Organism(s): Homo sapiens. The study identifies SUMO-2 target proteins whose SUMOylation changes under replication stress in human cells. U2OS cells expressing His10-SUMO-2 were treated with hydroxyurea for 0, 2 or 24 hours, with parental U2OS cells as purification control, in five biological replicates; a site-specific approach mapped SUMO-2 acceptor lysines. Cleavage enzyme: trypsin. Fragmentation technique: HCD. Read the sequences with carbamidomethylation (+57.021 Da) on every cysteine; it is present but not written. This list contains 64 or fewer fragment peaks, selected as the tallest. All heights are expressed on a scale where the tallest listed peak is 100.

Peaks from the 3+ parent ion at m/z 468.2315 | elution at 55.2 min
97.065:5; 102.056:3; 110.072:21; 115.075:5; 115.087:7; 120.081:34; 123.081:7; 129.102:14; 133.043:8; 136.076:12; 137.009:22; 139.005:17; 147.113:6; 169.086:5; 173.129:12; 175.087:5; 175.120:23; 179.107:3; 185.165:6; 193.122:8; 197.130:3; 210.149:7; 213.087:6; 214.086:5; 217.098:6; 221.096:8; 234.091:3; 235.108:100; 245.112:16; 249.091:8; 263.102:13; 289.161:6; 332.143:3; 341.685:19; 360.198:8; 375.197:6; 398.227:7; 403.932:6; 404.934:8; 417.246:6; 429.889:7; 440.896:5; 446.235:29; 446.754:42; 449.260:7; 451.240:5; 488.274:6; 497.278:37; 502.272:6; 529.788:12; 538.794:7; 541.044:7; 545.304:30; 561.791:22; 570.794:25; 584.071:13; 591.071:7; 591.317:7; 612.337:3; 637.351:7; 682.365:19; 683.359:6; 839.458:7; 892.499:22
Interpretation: DFM(+15.99)TPLHVAAER (very strong, 99%)
Formula: C61H95N17O19S
Intensity explained: 60%
Protein match: Poly [ADP-ribose] polymerase tankyrase-1 (TNKS, O95271)
Stretches of unproven order: A10-E11
What each peak is: 175.12 y1 | 375.20 y3 | 446.24 y4 | 545.30 y5 | 682.37 y6 | 341.69 y6++ | 398.23 y7++ | 892.50 y8 | 446.75 y8++ | 497.28 y9++ | 570.79 y10++ | 429.89 y11+++ | 263.10 b2 | 488.27 y9-H2O++ | 538.79 y10-CH4SO++ | 561.79 y10-H2O++ | 235.11 a2 | 221.10 int. M(+15.99)T-CO | 249.09 int. M(+15.99)T | 102.06 immonium E | 110.07 immonium H | 120.08 immonium F